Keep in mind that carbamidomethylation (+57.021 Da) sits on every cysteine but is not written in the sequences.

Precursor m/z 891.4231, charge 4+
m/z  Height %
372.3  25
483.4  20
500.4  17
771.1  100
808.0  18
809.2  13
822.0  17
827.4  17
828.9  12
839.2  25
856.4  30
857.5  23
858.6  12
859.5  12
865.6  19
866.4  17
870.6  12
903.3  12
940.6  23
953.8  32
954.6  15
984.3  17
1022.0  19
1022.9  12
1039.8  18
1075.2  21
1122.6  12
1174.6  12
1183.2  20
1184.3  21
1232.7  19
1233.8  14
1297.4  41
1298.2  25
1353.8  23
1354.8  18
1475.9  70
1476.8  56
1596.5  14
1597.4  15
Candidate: CDIN(deam)GDTPNVDPLTHAALGDASEVEIDELQPQK
Est. probability: 0.50
Lower-ranked matches: CDINGDTPNVDPLTHAALGDASEVEIDELQPQK selected as M+1 (0.10); CDINGDTPN(deam)VDPLTHAALGDASEVEIDELQPQK (0.10)
Annotation, assuming the first: 372.3 y3, 483.4 y4-NH3, 500.4 y4, 856.4 b8-H2O, 953.8 b18++, 1039.8 b20++, 1075.2 b21++, 1183.2 b23++, 1184.3 b11-H2O, 1232.7 b24++, 1297.4 b25++, 1353.8 b26++, 1475.9 b28++, 1596.5 b30++

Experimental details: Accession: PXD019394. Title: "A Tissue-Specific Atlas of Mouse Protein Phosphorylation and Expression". Biological source: Mus musculus. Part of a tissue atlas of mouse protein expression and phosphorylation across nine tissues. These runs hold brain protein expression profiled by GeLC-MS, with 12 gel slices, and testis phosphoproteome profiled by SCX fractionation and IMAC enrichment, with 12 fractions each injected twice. Experimental condition: run type: fraction series; material: brain; extract: whole proteome, in-gel tryptic digest; fraction: 3. Protein digestion was performed with trypsin. Peptides were fragmented with CID and the spectra were recorded on LTQ Orbitrap. Low-resolution MS/MS; allow 0.5 m/z on fragment masses.